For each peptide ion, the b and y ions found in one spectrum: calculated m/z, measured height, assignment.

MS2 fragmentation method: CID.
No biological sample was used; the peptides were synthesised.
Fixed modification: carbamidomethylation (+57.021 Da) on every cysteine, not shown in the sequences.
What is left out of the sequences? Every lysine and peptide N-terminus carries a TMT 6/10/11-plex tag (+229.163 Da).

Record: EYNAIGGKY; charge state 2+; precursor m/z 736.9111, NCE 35
359.213[33] b1
522.276[22] b2
539.339[12] y2
596.361[20] y3
636.319[41] b3
646.374[49] b8++
653.382[100] y4
707.356[59] b4
766.466[42] y5
820.440[54] b5
837.503[33] y6
877.462[13] b6
934.483[13] b7
951.546[36] y7
1114.609[34] y8

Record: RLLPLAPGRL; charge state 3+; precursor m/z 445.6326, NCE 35
132.102[4] y1
173.116[6] y3++
193.639[22] b1++
221.642[13] y4++
250.181[20] b2++
257.161[4] y5++
288.203[4] y2
306.723[49] b3++
313.703[24] y6++
345.224[16] y3
355.250[42] b4++
362.229[28] y7++
386.271[15] b1
411.792[100] b5++
418.771[9] y8++
442.277[8] y4
447.310[2] b6++
495.837[8] b7++
499.355[5] b2
513.314[71] y5
524.347[47] b8++
602.398[9] b9++
612.439[18] b3
626.398[23] y6
709.492[1] b4
723.451[49] y7
822.576[10] b5
836.535[5] y8
893.613[8] b6
949.619[1] y9

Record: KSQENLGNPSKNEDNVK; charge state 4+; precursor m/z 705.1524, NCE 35
294.218[2] b1++
337.734[4] b2++
376.276[18] y1
401.763[9] b3++
466.284[15] b4++
475.344[7] y2
496.952[5] y9+++
523.306[44] b5++
579.848[33] b6++
587.428[4] b1
589.387[56] y3
608.359[25] b7++
624.370[15] b11+++
652.882[5] y7++
662.384[15] b12+++
665.380[78] b8++
672.697[4] y14+++
674.460[2] b2
696.398[24] y8++
744.394[100] y16+++
744.925[65] y9++
757.422[2] b10++
781.755[15] b15+++
802.519[15] b3
814.778[13] b16+++
830.457[27] y11++
833.457[4] y5
931.561[4] b4
936.051[5] b11++
944.020[18] y13++
947.500[7] y6
1008.542[5] y14++
1045.604[4] b5
1072.571[4] y15++
1115.108[4] b14++
1116.087[5] y16++
1158.688[2] b6
1172.129[4] b15++
1215.710[2] b7
1329.753[7] b8